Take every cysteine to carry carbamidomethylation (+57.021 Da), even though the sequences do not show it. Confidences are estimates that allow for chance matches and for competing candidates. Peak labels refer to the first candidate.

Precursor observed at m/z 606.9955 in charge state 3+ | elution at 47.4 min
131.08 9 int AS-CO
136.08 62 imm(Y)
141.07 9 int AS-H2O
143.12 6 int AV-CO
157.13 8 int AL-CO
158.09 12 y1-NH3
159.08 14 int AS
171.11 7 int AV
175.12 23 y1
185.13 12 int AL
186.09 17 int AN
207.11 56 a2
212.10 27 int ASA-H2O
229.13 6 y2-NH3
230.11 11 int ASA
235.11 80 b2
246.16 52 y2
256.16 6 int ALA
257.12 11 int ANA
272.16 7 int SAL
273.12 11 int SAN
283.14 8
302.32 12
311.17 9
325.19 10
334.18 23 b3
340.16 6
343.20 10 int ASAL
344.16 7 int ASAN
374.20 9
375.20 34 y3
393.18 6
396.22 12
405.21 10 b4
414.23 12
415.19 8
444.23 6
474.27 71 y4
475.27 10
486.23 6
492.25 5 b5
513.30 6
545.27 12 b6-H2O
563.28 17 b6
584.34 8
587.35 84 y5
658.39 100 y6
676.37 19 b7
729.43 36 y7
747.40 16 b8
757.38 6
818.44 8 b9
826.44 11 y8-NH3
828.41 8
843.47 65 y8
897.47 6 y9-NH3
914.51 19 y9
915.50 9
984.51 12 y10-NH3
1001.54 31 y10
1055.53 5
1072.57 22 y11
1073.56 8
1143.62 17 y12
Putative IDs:
#1 YAVASALAASANAALVEAR	99%
Modifications: none | Molecular formula: C79H131N23O26 | Calculated mass: 1817.9636 Da | Intensity explained: 87% | Cleavages seen: 17 of 18

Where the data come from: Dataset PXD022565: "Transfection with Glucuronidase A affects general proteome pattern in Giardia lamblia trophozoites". The sample was prepared from Giardia duodenalis assemblage B. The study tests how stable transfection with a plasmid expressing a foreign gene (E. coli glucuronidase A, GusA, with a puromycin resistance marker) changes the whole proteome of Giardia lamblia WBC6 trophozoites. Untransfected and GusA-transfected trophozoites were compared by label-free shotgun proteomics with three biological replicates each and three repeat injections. The protein sample was treated with trypsin for digestion. Instrument: Q Exactive HF; fragmentation: HCD.